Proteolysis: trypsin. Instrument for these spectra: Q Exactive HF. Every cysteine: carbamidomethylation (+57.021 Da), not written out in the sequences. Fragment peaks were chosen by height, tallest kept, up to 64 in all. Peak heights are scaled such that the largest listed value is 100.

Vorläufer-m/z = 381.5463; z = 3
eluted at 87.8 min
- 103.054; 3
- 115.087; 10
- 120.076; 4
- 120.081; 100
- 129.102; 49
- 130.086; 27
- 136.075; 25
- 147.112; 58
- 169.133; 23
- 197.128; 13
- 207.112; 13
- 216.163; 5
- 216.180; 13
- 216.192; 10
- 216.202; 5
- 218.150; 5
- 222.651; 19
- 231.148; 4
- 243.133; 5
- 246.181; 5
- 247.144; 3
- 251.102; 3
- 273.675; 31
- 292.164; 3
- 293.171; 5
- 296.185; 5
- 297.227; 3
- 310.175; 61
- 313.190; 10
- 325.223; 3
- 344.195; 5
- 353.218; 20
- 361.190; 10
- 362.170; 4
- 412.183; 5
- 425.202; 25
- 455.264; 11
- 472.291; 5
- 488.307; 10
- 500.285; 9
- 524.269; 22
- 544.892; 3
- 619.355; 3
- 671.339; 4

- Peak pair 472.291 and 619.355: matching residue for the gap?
  The interval measures 147.064 and matches phenylalanine (F), residue mass 147.068.

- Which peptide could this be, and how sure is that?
  FKPVFVDYK
Confidence in the match: 99%

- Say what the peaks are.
  y1 = 147.112; y2 = 310.175; y3 = 425.202; y4 = 524.269; y5 = 671.339; b4 = 472.291; b5 = 619.355; y1-H2O = 129.102; y1-NH3 = 130.086; y2-H2O = 292.164; b4-NH3 = 455.264; int(PV-CO) = 169.133; int(PV) = 197.128; int(VF) = 247.144; int(KPV) = 325.223; int(PVF) = 344.195; int(FVD) = 362.170; imm F = 120.081; imm Y = 136.075

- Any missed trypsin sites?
  The peptide contains none.

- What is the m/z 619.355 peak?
  Peak m/z 619.355 -> b5: the first 5 residues (FKPVF), charge 1+.

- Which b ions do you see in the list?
  b4 and b5.

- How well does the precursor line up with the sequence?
  Theoretical m/z = 381.5463, thus error = -0.1 ppm.